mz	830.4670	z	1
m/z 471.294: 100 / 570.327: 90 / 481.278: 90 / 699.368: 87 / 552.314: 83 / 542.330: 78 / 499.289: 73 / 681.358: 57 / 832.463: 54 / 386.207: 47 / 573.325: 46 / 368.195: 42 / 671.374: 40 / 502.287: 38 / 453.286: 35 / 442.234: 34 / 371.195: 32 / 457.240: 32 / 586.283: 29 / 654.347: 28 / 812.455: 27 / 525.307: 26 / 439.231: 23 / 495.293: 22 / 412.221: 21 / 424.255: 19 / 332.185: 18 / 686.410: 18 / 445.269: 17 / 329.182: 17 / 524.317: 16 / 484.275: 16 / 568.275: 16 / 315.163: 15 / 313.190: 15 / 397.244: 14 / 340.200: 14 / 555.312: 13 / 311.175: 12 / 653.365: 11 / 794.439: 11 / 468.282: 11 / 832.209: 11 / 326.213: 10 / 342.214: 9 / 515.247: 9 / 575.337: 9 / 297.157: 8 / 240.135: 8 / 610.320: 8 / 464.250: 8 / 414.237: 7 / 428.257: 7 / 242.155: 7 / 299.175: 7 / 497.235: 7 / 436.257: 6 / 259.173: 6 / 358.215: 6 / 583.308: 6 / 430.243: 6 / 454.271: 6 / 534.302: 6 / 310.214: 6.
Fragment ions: 332.185 (y3); 445.269 (y4); 502.287 (y5); 573.325 (y6); 686.410 (y7); 329.182 (b4); 386.207 (b5); 499.289 (b6); 570.327 (b7); 699.368 (b8); 484.275 (y5-H2O); 555.312 (y6-H2O); 311.175 (b4-H2O); 368.195 (b5-H2O); 481.278 (b6-H2O); 552.314 (b7-H2O); 681.358 (b8-H2O); 358.215 (a5); 471.294 (a6); 542.330 (a7); 671.374 (a8); 812.455 (prec-H2O); 242.155 (int. IAG); 313.190 (int. AGLA); 371.195 (int. GLAE)
Best match: GSIAGLAEL
P(correct): 0.98
Mods: none | Formula: C36H63N9O13 | Matched intensity: 65% | Species: Homo sapiens | Neutral mass: 829.460 Da

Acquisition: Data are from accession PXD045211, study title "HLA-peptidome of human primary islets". Source species: Homo sapiens. The study asks how interferon-alpha changes the HLA class I peptide repertoire presented by pancreatic beta cells, relevant to type 1 diabetes. This dataset holds the validation arm: HLA-I-bound peptides eluted from untreated primary human islet preparations from two non-diabetic donors, each injected twice. Recorded for this sample: material: pancreatic islets; clinical group: non-diabetic donor; treatment: none (untreated); extract: HLA class I-bound peptides (W6/32 immunoprecipitation). Was there a digestion step? No, the peptides were measured without protease treatment. Instrument | timsTOF SCP.